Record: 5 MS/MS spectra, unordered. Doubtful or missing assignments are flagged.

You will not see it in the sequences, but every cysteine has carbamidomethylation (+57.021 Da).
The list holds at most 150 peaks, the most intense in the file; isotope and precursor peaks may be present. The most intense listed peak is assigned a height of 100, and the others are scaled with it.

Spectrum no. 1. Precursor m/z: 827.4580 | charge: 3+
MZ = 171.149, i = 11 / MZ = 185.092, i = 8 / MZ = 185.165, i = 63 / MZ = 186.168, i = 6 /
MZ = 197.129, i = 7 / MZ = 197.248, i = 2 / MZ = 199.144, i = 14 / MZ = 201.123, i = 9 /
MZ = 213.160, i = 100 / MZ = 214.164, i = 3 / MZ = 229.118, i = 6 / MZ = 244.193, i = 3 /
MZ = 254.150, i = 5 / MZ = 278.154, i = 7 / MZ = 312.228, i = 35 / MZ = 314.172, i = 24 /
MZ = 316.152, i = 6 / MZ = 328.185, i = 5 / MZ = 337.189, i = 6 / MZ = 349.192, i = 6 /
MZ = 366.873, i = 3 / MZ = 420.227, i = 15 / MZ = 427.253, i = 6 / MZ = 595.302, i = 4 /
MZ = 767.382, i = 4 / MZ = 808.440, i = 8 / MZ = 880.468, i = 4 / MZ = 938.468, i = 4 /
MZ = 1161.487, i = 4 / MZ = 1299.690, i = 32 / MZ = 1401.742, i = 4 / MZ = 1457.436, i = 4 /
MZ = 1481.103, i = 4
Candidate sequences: {"LVVVDISPVGTTPGSHIGAFIAAMK": "fairly high, 90%"}
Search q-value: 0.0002
Protein's organism: Mus musculus
Fragment ions: 171.149 -> internal VV-CO, 185.092 -> internal SP, 185.165 -> a2, 186.168 -> a2 13C, 197.129 -> internal PV, 199.144 -> internal VV, 201.123 -> internal IS, 213.160 -> b2, 214.164 -> b2 13C, 229.118 -> internal DI, 254.150 -> internal PVG, 278.154 -> y2, 312.228 -> b3, 314.172 -> internal VVD, 316.152 -> internal DIS, 328.185 -> internal VDI, 349.192 -> y3, 420.227 -> y4, 427.253 -> internal VVDI, 808.440 -> y8, 1299.690 -> y13

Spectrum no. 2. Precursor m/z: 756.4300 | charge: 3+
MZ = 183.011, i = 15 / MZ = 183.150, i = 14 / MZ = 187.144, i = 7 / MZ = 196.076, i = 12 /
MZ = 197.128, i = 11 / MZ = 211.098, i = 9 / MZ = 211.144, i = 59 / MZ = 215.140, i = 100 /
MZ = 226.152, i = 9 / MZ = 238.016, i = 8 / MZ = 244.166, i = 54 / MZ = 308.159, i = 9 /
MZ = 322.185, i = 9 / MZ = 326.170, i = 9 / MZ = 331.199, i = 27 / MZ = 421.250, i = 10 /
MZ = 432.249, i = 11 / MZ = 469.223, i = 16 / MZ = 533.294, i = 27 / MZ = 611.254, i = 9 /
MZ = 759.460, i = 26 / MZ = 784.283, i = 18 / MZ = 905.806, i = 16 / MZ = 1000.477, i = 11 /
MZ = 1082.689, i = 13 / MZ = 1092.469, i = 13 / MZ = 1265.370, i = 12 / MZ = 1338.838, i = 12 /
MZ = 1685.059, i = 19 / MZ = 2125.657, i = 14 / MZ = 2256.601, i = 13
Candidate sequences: {"ELTLM(ox)ALHM(ox)IPLILLTTSPK": "fairly high, 90%"}
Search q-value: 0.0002
Fragment ions: 183.150 -> internal IP-CO, 211.144 -> internal IP, 215.140 -> a2, 244.166 -> y2, 322.185 -> internal ALH, 326.170 -> b3-H2O, 331.199 -> y3, 432.249 -> y4, 469.223 -> internal M(ox)ALH, 533.294 -> y5, 759.460 -> y7, 1082.689 -> y10

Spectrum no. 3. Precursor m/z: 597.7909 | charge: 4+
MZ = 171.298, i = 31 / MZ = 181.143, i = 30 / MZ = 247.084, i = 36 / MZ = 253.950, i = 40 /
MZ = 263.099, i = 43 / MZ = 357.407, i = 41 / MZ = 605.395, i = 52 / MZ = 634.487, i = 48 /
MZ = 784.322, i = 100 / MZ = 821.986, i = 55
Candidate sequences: {"FDTIGMNAM(ox)ANRDNASFKQLK": "very low, 30%", "FDTIGM(ox)NAMANRDNASFKQLK": "very low, 30%"}
Fragment ions under the best match: 263.099 -> b2, 784.322 -> b14++

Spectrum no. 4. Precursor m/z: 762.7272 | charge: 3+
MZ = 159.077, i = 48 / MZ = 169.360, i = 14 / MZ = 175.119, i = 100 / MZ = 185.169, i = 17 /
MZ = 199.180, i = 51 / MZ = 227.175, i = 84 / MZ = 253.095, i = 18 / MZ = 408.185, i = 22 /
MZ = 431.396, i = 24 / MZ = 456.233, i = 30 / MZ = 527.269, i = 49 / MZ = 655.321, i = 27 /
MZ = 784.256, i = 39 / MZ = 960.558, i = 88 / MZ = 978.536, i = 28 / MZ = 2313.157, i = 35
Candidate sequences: {"TGVFYLFHDLDPLLQASGHR": "fairly high, 90%"}
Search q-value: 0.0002
Protein's organism: Mus musculus
Fragment ions: 159.077 -> b2, 175.119 -> y1, 199.180 -> internal LL-CO, 227.175 -> internal LL, 253.095 -> internal HD, 456.233 -> y4, 527.269 -> y5, 655.321 -> y6, 978.536 -> y9

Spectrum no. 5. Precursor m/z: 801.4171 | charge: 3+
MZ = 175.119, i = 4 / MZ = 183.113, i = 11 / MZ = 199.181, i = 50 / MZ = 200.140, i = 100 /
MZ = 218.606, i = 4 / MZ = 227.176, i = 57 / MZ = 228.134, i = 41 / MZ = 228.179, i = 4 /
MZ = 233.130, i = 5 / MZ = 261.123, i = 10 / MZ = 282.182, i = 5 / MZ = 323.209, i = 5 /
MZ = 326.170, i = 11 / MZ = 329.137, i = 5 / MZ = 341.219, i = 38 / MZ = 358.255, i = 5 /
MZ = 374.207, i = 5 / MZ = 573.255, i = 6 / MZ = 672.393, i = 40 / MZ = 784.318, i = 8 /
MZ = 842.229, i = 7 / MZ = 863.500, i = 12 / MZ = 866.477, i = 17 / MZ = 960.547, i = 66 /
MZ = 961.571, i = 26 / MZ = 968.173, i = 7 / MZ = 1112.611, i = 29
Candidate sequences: {"NLLAGGFGGMCLVFVGHPLDTVK": "low, 60%"}
Fragment ions: 199.181 -> internal LL-CO, 200.140 -> a2, 227.176 -> internal LL, 228.134 -> b2, 228.179 -> internal LL 13C, 323.209 -> b3-H2O, 326.170 -> internal PLD, 341.219 -> b3, 672.393 -> y6, 866.477 -> y8, 1112.611 -> y10

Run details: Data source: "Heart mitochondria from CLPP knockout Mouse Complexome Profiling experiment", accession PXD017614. The sample derives from Mus musculus. Peptides were produced with trypsin as the protease. MS used: Q Exactive. The software merged each recognised isotope cluster into one peak at charge 1.